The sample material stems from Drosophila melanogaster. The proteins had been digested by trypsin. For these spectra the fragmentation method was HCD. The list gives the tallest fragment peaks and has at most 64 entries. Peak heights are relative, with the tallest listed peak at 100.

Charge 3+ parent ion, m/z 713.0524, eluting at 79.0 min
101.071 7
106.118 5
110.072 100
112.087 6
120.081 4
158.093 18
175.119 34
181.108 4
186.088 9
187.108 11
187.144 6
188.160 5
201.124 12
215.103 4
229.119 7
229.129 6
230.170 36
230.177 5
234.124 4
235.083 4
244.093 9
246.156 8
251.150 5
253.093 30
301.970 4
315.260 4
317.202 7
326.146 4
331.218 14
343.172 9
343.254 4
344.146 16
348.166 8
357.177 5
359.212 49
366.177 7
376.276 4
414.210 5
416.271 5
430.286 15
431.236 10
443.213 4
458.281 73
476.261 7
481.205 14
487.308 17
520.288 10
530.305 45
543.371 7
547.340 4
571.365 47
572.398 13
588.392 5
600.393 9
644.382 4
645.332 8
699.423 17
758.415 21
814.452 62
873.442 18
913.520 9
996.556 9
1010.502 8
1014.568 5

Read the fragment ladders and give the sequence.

The precursor ion at m/z 713.0524 carries charge 3+, so its neutral mass is 2136.135 Da.

From the C-terminus, the y series, with water plus one proton (19.018) as its origin:
y1 175.119: +156.101 = R
y2 246.156: +71.037 = A
y4 431.236: +185.080 = a gap (could be A + N, or G + Q, in either order)
y5 530.305: +99.069 = V
y6 645.332: +115.027 = D
y7 758.415: +113.083 = L/I
y8 873.442: +115.027 = D
y9 1010.502: +137.060 = H
Between the last y ion and the whole peptide (MH+): 1126.64 = a gap, left open

b-ion series, N-terminus onward, starting at 1.007 (a proton):
b1 359.212: +358.205 = E with the terminal +229.16
b2 458.281: +99.069 = V
b3 571.365: +113.084 = L/I
b4 699.423: +128.058 = Q
b5 814.452: +115.029 = D
b6 913.520: +99.068 = V
b7 1014.568: +101.048 = T

Between the cleavages of b 1014.568 and y 1010.502, by the precursor mass: 113.08 = L/I

Sequence with mass gaps: (tmt)-EVLQDVTLHDLDV<gap 185.080>AR. L is written for L/I.

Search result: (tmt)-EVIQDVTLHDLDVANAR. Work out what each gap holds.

185.080 Da is AN, whose residues add up to 185.080.
Whole peptide: calculated 2136.138 Da, measured 2136.135.

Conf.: 0.99
Ions assigned: immonium Q (101.071); immonium H (110.072); immonium R-NH3 (112.087); y1-NH3 (158.093); y1 (175.119); internal AN (186.088); internal DV-CO (187.108); internal VT (201.124); internal DV (215.103); internal DL (229.119); y2-NH3 (229.129); whole tag (230.170); internal QD (244.093); y2 (246.156); internal LH (251.150); internal HD (253.093); a1 (331.218); y3-NH3 (343.172); internal DLD (344.146); internal IQD (357.177); b1 (359.212); internal LHD (366.177); y4-NH3 (414.210); a2 (430.286); y4 (431.236); internal DLDV (443.213); b2 (458.281); internal HDLD (481.205); y5 (530.305); a3 (543.371); b3 (571.365); y6 (645.332); b4 (699.423); y7 (758.415); b5 (814.452); y8 (873.442); b6 (913.520); b7-H2O (996.556); y9 (1010.502); b7 (1014.568)